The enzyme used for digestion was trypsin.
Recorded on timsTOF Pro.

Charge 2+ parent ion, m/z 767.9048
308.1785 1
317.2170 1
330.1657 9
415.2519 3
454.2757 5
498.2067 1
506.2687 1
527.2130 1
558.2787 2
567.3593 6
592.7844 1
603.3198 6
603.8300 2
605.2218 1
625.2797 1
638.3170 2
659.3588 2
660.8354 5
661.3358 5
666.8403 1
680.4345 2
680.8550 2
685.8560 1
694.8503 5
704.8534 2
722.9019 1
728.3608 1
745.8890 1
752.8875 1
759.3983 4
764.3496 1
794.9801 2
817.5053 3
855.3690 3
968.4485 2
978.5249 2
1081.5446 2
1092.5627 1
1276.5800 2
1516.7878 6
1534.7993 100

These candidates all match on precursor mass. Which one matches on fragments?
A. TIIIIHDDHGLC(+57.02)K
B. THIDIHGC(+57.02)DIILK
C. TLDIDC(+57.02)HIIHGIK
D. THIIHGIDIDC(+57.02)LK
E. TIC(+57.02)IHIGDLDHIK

Choose C, TLDIDC(+57.02)HIIHGIK.

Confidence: 99%
Matched peaks: {"317.2170": "y3+", "330.1657": "b3+", "454.2757": "y4+", "558.2787": "b5+", "567.3593": "y5+", "603.3198": "y10++", "638.3170": "b11++", "660.8354": "y11++", "661.3358": "y11++ iso1", "680.4345": "y6+", "685.8560": "b12-H2O++", "694.8503": "b12++", "759.3983": "precursor-NH3++", "817.5053": "y7+", "855.3690": "b7+", "968.4485": "b8+", "1081.5446": "b9+", "1092.5627": "y9+", "1534.7993": "precursor+"}